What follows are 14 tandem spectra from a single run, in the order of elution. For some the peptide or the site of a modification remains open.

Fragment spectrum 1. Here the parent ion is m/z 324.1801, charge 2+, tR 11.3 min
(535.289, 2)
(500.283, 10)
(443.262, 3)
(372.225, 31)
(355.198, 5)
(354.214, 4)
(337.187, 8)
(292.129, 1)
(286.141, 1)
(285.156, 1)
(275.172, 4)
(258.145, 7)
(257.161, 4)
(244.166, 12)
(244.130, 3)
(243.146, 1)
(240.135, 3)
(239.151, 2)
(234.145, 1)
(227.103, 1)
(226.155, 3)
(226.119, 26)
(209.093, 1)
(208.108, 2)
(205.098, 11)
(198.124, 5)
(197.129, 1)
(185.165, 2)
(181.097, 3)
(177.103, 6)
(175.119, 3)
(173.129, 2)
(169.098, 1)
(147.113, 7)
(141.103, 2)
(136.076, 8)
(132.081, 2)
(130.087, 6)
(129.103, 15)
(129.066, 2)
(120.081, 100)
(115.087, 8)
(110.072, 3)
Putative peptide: AFGPAGK
Estimated probability: 0.85
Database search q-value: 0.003 | Order not fixed by the main ion series: A1-G3, A5-G6
Fragment matches: Imm-F = 120.081, y4 = 372.225, GPA internal = 226.119, y1-H2O = 129.103, FG internal = 205.098, y3-NH3 = 258.145, y1 = 147.113, y1-NH3 = 130.087, FG-CO internal = 177.103, y4-NH3 = 355.198, y3-H2O = 257.161, y4-H2O = 354.214, y3 = 275.172, PA-CO internal = 141.103, AG internal = 129.066, PA internal = 169.098

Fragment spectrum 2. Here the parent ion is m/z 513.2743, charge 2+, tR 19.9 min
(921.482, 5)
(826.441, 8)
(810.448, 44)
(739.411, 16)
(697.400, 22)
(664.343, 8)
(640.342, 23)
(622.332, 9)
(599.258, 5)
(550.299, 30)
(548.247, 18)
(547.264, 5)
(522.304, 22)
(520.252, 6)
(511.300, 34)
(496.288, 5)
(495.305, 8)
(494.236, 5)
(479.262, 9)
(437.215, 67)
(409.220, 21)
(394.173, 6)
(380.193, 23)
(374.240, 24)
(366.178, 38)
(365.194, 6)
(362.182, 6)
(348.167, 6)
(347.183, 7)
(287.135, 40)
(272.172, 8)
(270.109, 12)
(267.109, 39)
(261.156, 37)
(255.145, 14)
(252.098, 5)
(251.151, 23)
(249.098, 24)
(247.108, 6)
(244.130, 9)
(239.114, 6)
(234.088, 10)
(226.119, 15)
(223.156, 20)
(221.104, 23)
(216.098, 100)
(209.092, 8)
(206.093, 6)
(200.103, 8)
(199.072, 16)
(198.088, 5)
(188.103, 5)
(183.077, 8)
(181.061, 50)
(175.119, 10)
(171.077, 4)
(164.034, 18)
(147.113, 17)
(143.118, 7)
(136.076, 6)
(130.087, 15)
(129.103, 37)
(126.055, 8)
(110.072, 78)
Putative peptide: AQEPQLSPR
Estimated probability: 0.90
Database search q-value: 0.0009 | Order not fixed by the main ion series: A1-Q2, P4-S7
Fragment matches: y6 = 697.400, y2-NH3 = 255.145, y1 = 175.119, b2 = 200.103, b2-NH3 = 183.077, y2 = 272.172, y7 = 826.441

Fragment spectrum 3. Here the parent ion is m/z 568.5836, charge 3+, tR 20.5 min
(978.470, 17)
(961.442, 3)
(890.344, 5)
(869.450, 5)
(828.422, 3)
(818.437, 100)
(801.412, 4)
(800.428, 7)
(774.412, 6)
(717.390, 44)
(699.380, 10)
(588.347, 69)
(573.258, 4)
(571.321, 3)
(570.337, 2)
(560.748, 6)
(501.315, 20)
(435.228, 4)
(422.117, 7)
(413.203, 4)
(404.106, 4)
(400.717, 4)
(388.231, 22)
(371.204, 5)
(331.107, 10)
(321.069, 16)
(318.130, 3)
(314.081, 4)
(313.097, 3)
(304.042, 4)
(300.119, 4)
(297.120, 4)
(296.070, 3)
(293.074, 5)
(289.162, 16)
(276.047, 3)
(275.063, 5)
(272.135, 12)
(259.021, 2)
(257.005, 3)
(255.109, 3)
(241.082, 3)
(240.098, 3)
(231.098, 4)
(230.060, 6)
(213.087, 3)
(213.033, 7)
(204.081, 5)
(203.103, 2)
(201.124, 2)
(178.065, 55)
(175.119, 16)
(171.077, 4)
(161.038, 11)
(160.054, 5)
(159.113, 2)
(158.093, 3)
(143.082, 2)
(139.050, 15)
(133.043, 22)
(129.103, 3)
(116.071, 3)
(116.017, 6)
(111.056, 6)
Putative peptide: EGQELASVSDDHTC[Carbamidomethyl]R
Estimated probability: 0.60
Fragment matches: Imm-C(cam) = 133.043, y1 = 175.119, y7 = 890.344, b3-H2O = 297.120, y4 = 573.258, y1-NH3 = 158.093

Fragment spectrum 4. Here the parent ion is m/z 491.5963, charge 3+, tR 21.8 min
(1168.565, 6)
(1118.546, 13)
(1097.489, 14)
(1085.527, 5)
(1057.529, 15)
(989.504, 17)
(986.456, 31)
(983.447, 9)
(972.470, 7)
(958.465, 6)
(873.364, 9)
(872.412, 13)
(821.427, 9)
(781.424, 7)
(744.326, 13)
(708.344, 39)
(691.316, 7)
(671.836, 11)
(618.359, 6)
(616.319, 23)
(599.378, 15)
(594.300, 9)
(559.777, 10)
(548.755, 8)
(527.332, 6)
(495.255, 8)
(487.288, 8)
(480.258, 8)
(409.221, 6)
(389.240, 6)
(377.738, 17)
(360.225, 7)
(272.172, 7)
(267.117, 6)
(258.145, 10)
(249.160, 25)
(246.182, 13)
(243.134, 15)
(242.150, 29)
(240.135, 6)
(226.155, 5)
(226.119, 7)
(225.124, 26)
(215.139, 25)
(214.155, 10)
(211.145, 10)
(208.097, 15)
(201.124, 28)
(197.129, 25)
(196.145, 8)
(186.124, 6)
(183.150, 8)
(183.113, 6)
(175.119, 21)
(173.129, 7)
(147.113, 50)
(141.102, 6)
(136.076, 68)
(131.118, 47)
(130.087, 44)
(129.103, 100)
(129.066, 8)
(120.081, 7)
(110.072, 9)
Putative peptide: LQLESEREQNVK
Estimated probability: 0.99
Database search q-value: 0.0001 | Order not fixed by the main ion series: L1-Q2, S5-Q9
Fragment matches: y1-H2O = 129.103, y1 = 147.113, y1-NH3 = 130.087, b2 = 242.150, b2-NH3 = 225.124, y10²⁺ = 616.319, y8 = 989.504, y9 = 1118.546, y2 = 246.182, y11-NH3²⁺ = 671.836, a2 = 214.155, y9²⁺ = 559.777, y8²⁺ = 495.255, y8-NH3 = 972.470, y3 = 360.225

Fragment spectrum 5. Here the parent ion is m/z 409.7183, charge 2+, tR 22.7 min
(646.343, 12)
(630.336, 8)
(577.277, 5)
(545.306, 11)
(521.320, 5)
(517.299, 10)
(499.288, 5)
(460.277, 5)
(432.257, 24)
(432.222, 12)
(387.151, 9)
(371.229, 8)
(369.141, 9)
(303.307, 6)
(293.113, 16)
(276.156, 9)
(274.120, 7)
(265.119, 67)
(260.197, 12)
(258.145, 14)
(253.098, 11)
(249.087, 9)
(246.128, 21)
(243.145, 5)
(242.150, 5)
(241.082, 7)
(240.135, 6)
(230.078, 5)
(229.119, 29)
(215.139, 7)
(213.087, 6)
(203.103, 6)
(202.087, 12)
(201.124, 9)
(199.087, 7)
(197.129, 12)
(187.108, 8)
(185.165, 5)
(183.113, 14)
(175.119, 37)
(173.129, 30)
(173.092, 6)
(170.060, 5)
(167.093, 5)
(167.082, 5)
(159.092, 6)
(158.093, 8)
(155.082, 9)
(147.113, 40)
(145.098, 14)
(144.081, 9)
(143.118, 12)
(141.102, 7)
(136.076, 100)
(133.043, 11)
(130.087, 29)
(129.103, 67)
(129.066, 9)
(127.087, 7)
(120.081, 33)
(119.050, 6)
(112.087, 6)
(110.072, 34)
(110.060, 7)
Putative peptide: SLNDLEK
Estimated probability: 0.45
Lower-ranked matches: ATEEQLK (confidence 0.20)
Fragment matches (top candidate): y1-H2O = 129.103, y1 = 147.113, a2 = 173.129, y1-NH3 = 130.087, y2-H2O = 258.145, b2-H2O = 183.113, b2 = 201.124, y2 = 276.156, y3-H2O = 371.229

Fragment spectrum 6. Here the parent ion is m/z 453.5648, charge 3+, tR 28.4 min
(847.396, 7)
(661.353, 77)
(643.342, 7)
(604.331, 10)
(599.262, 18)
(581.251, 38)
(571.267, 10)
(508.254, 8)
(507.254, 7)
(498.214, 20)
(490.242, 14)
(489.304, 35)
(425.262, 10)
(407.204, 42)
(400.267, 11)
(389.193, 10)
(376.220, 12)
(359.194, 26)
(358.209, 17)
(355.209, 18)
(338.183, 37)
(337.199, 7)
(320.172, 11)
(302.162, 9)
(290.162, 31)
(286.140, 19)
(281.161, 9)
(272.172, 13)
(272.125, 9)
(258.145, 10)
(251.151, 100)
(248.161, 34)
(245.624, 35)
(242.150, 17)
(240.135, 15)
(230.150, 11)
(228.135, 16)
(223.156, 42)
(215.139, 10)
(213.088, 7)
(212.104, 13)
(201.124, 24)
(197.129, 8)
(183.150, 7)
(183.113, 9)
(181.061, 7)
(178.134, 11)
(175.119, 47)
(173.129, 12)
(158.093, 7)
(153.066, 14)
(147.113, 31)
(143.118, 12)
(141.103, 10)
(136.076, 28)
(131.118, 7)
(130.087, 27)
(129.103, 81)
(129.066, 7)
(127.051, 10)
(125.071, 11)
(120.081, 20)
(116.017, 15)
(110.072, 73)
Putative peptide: HLSC[Carbamidomethyl]TVGDLQTK
Estimated probability: 0.99
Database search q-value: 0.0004 | Order not fixed by the main ion series: H1-L2
Fragment matches: b2 = 251.151, y1-H2O = 129.103, y6 = 661.353, Imm-H = 110.072, a2 = 223.156, b5-H2O = 581.251, b3 = 338.183, y4 = 489.304, y2 = 248.161, y1 = 147.113, y1-NH3 = 130.087, y3-NH3 = 359.194, LS internal = 201.124, b4 = 498.214, GDL internal = 286.140, b5 = 599.262, LQ internal = 242.150, y3-H2O = 358.209, TVG-H2O internal = 240.135, LS-CO internal = 173.129, y3 = 376.220, y2-H2O = 230.150, b3-H2O = 320.172, TVG internal = 258.145, a5 = 571.267, y5 = 604.331, VGD internal = 272.125, LS-H2O internal = 183.113, y6-H2O = 643.342

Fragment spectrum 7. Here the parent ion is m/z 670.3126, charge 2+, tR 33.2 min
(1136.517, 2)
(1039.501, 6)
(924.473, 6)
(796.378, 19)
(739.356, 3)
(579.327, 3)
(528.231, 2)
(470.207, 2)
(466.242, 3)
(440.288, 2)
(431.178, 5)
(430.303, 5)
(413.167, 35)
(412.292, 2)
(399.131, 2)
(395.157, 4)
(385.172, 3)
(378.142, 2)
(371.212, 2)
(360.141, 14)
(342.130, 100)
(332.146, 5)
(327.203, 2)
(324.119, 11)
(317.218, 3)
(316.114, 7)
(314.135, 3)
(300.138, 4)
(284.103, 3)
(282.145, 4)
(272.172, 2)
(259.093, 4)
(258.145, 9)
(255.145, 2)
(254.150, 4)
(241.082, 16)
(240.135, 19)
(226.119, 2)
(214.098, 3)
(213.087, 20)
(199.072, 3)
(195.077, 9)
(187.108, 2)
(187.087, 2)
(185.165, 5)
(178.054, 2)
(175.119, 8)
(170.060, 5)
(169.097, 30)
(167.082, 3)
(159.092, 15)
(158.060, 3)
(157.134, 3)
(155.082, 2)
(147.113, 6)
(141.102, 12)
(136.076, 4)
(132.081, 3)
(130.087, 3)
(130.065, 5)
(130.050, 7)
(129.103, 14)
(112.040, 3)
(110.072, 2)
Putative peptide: WNDKGC[Carbamidomethyl]LQYR
Estimated probability: 0.90
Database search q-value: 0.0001 | Order not fixed by the main ion series: W1-N2, Q8-Y9
Fragment matches: y6 = 796.378, Imm-W = 159.092, y1 = 175.119, y7 = 924.473, y8 = 1039.501, Imm-Y = 136.076, b2-NH3 = 284.103, y5 = 739.356, y4 = 579.327, y3 = 466.242, y9-NH3 = 1136.517, b3-NH3 = 399.131

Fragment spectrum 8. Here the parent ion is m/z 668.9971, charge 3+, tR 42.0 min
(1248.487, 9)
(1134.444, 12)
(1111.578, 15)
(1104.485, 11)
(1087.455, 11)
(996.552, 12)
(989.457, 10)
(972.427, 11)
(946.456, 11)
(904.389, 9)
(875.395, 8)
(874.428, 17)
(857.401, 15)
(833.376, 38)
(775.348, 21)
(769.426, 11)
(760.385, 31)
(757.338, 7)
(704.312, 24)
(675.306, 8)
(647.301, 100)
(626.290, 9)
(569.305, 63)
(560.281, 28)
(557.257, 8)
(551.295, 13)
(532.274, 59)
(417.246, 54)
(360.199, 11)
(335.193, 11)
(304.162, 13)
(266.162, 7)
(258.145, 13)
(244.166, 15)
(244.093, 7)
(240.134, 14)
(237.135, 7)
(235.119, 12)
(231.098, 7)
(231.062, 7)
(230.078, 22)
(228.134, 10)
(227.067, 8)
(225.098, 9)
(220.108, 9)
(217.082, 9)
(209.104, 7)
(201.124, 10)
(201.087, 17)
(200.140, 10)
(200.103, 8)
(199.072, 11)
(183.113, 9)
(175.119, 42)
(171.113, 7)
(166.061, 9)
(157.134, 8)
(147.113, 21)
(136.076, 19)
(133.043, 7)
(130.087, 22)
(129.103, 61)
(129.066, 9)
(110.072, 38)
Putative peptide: LC[Carbamidomethyl]KTEQDLALGTDAEGQR
Estimated probability: 0.90
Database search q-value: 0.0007 | Order not fixed by the main ion series: L1-D7, L8-A9, G11-T12, A14-E15, G16-Q17
Fragment matches: y1 = 175.119, y8 = 833.376, y5 = 560.281, y9 = 946.456, y3 = 360.199, b7 = 875.395, y6 = 675.306, Imm-C(cam) = 133.043
Probably mixed in: GAVDGGLSIPHSTK/2 at m/z 669.86, with b2 = 129.066, y1 = 147.113, b3 = 228.134, y3 = 335.193, y5 = 569.305, y7 = 769.426, y10 = 996.552, y11 = 1111.578

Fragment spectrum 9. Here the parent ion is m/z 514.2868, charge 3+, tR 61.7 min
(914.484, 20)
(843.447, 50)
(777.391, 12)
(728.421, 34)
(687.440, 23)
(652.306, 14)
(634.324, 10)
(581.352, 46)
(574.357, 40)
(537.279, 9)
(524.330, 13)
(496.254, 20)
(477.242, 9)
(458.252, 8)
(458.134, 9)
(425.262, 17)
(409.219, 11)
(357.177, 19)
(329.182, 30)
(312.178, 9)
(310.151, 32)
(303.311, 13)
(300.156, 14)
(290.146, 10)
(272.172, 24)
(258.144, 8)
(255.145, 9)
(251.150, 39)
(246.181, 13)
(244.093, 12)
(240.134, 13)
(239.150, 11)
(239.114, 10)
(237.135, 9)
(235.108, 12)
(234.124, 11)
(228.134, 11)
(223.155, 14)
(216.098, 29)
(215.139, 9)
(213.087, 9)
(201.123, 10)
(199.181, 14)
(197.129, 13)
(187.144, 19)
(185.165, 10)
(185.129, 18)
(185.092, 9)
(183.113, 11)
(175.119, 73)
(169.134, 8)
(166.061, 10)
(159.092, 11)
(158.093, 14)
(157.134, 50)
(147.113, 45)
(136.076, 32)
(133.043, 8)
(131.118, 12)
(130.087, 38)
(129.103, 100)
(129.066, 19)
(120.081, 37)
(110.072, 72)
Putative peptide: ATHVGADTTLSQIVK
Estimated probability: 0.99
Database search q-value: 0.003 | Order not fixed by the main ion series: A1-H3, G5-A6, S11-I13
Fragment matches: y1-H2O = 129.103, Imm-H = 110.072, y1 = 147.113, y5 = 574.357, y1-NH3 = 130.087, b3 = 310.151, LSQ internal = 329.182, y6 = 687.440, b7 = 652.306, y2 = 246.181, GAD internal = 244.093, b4 = 409.219, VGA internal = 228.134, b6 = 537.279

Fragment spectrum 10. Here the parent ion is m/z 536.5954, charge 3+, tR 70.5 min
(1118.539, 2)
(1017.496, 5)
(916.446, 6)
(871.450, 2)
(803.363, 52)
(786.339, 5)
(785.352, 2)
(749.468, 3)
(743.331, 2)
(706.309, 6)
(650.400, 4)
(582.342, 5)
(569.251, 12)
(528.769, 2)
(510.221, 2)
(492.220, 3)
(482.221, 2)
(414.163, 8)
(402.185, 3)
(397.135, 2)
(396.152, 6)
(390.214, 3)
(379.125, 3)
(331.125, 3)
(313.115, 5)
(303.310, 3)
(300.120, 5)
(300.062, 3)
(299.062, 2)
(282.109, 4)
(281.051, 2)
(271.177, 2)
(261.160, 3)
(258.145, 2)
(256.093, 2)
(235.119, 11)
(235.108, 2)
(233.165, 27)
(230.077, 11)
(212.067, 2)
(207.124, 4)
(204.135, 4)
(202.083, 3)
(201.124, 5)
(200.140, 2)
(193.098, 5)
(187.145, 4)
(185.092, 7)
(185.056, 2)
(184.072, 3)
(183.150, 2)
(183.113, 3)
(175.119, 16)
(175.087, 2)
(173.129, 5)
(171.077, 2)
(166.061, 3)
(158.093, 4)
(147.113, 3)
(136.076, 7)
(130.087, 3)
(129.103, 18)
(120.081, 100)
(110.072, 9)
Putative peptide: FLNDTTLPHSC[Carbamidomethyl]FR
Estimated probability: 0.99
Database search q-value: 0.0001 | Order not fixed by the main ion series: F1-L2, N3-D4, C11-F12
Fragment matches: Imm-F = 120.081, y6 = 803.363, a2 = 233.165, y1 = 175.119, y4 = 569.251, ND internal = 230.077, PH internal = 235.119, Imm-H = 110.072, y7 = 916.446, y5 = 706.309, NDT-H2O internal = 313.115, y6-NH3 = 786.339, y8 = 1017.496, y1-NH3 = 158.093, PH-CO internal = 207.124, b2 = 261.160, ND-CO internal = 202.083, NDT internal = 331.125, y6²⁺ = 402.185, y6-H2O = 785.352, y3 = 482.221, y9 = 1118.539

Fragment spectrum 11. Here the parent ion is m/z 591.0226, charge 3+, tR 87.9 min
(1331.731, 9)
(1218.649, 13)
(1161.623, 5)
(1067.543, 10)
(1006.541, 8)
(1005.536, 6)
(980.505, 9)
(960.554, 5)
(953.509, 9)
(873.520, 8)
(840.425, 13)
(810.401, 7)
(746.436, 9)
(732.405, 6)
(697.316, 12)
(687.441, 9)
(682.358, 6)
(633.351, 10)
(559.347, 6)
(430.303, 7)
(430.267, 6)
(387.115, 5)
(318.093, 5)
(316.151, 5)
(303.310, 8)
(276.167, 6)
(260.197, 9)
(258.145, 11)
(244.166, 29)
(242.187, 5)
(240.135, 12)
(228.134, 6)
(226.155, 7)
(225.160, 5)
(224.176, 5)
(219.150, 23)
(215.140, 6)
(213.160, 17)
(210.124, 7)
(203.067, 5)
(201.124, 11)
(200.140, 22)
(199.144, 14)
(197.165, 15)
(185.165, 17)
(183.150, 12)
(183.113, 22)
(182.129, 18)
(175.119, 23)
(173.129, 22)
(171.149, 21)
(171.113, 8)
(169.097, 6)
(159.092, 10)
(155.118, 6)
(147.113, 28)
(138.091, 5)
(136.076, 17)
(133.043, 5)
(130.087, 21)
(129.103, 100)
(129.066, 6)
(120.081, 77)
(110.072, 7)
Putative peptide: KIVVLGSNSWKEGLLK
Estimated probability: 0.99
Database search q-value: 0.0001 | Order not fixed by the main ion series: K1-I2, S7-N8, G13-L14
Fragment matches: y1-H2O = 129.103, y1 = 147.113, y1-NH3 = 130.087, y11 = 1218.649, Imm-W = 159.092, y2 = 260.197, y12 = 1331.731, y6 = 687.441, y7 = 873.520, y4 = 430.303, y5 = 559.347, b2 = 242.187, y8 = 960.554, b2-NH3 = 225.160, b2-H2O = 224.176, y10 = 1161.623

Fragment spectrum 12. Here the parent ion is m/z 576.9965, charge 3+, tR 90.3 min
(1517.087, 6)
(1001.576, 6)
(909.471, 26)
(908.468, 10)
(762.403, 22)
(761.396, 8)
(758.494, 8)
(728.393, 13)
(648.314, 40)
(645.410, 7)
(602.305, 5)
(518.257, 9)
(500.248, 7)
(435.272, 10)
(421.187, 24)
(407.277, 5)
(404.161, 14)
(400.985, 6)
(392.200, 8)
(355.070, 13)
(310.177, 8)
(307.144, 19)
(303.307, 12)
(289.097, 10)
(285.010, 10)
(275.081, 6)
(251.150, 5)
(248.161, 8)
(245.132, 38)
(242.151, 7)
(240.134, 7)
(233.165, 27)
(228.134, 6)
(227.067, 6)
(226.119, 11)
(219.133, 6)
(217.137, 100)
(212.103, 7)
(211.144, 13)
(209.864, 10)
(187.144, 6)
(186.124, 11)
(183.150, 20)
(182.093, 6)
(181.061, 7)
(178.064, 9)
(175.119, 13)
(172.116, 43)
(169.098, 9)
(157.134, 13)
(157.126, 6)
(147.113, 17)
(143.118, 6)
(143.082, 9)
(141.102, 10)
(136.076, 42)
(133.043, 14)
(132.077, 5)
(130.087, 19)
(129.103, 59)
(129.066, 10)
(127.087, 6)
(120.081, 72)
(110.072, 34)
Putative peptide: ALLHPLLQDPIEQNK
Estimated probability: 0.90
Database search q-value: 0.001 | Order not fixed by the main ion series: A1-H4, P5-L6, Q8-D9, P10-I11, E12-N14
Fragment matches: y1-H2O = 129.103, Imm-H = 110.072, y1-NH3 = 130.087, y1 = 147.113, y6 = 728.393, a2 = 157.134, b4 = 435.272, y4 = 518.257, b7 = 758.494, b6 = 645.410, y4-H2O = 500.248, b9 = 1001.576, a4 = 407.277

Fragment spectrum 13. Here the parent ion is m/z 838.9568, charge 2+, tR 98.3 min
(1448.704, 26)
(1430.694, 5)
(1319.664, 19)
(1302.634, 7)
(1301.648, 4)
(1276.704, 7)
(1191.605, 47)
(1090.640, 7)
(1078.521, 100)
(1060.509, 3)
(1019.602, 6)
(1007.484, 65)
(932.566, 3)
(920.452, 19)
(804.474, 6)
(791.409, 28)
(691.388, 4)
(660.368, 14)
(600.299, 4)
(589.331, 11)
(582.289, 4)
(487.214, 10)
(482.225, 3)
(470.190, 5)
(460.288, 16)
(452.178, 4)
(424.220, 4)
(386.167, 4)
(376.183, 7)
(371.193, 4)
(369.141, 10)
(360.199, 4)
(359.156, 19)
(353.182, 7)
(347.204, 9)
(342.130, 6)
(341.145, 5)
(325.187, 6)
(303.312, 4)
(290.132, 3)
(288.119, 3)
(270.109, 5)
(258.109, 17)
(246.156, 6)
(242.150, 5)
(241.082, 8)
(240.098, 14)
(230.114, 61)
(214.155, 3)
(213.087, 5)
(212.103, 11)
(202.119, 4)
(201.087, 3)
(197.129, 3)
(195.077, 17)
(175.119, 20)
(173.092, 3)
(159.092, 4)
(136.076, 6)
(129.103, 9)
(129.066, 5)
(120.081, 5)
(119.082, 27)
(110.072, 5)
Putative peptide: EASLGEASKLQQFLR
Estimated probability: 0.90
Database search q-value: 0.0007 | Order not fixed by the main ion series: E1-A2, G5-E6, Q11-L14
Fragment matches: y1 = 175.119, y11 = 1276.704, y9 = 1090.640, y8 = 1019.602, y6 = 804.474, Imm-F = 120.081, b3-H2O = 270.109, y5 = 691.388, b3 = 288.119, a2 = 173.092, b2 = 201.087, y7 = 932.566
Probably mixed in: TQEQLASEMAELTAR/2 at m/z 839.41, with b2 = 230.114, y2 = 246.156, y3 = 347.204, b3 = 359.156, y4 = 460.288, b4 = 487.214, y5 = 589.331, b5 = 600.299, y6 = 660.368, y7 = 791.409, y8 = 920.452, y9 = 1007.484, y10 = 1078.521, y11 = 1191.605, y12 = 1319.664, y13 = 1448.704

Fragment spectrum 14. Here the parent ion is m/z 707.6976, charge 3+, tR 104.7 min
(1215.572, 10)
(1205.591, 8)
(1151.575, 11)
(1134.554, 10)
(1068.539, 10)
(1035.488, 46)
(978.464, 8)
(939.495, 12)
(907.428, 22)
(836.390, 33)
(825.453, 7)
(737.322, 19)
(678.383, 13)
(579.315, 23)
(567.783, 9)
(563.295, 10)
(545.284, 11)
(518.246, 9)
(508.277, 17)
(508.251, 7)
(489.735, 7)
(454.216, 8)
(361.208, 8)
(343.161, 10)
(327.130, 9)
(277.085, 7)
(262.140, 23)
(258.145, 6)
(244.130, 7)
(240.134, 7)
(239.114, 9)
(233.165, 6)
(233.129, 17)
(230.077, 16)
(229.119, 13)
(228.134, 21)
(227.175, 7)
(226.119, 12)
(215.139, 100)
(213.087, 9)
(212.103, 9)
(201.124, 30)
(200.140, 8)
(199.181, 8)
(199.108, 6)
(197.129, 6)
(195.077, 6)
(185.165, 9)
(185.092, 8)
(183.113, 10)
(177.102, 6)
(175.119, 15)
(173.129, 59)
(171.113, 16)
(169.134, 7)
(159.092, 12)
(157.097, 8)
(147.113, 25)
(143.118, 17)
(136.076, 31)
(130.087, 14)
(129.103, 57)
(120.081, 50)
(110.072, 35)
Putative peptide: AVEHADGGVAAGVAVLDNPYPV
Estimated probability: 0.90
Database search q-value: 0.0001 | Order not fixed by the main ion series: A1-V2, E3-A5, D6-G8, V15-Y20, P21-V22
Fragment matches: y2 = 215.139, b12 = 1035.488, Imm-H = 110.072, b9 = 836.390, Imm-Y = 136.076, b10 = 907.428, GVA internal = 228.134, b8 = 737.322, a2 = 143.118, b2 = 171.113, DGG internal = 230.077, LDN internal = 343.161, b13 = 1134.554, b12²⁺ = 518.246, DNP internal = 327.130, b13²⁺ = 567.783, b14 = 1205.591, b11 = 978.464, b10²⁺ = 454.216, b5 = 508.251, b11²⁺ = 489.735, y2-H2O = 197.129

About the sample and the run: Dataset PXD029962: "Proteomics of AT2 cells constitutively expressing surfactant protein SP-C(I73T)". This one is from Mus musculus. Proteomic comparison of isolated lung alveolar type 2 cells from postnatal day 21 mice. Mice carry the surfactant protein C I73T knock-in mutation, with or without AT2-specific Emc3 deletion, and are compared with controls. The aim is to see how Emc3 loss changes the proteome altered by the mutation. Conditions of this sample: strain: C57BL/6J; material: isolated lung alveolar type 2 cells; genotype: wild type (WT/CreERT). Protease for the digest: trypsin. Fragment spectra were generated by HCD and measured on Q Exactive HF.